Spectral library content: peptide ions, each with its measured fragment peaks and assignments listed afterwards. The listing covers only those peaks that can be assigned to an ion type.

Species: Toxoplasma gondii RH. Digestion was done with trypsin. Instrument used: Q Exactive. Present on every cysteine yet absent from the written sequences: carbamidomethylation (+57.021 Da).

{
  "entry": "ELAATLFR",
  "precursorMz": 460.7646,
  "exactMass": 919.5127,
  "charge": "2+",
  "mz": [84.045,86.097,102.055,115.087,120.081,143.082,158.093,175.119,215.139,225.124,243.135,296.161,305.159,314.170,322.188,435.272,536.320,607.359,678.398],
  "ab": [16.5,55.2,6.6,17.8,5.3,5.1,5.9,29.6,100.0,19.4,15.7,26.5,21.5,4.8,23.0,38.0,54.3,44.0,46.3],
  "annotation": ["immonium E-18","immonium L/I","a1","int. AA-28","immonium F","int. AA","y1-17","y1","a2","b2-18","b2","b3-18","y2-17","b3","y2","y3","y4","y5","y6"]
}
Conf.: 0.99